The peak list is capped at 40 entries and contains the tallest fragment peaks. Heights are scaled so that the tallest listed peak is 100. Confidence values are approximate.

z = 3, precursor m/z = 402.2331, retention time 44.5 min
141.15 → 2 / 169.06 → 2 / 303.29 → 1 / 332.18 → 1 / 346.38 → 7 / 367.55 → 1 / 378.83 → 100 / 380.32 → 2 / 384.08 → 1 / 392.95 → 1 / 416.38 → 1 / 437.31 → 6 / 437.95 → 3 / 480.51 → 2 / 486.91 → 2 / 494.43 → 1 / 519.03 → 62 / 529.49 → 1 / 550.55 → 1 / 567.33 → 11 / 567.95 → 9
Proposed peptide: APYDASALLKR (0.99)
Formula: C54H89N15O16; Calculated mass: 1203.6612 Da; Matched intensity: 86%; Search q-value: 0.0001; Precursor neutral mass: 1203.677 Da; Order taken from the database: D4-R11
Marked peaks: 437.31 = y8++; 519.03 = y9++; 346.38 = y9+++; 567.33 = y10++; 378.83 = y10+++; 169.06 = b2

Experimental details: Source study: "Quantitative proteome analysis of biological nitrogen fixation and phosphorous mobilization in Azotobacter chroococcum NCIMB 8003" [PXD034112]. The proteins were cleaved with trypsin. Instrument: Orbitrap Fusion (fragmentation by CID). Fragments were measured at unit resolution, so match them within 0.5 m/z.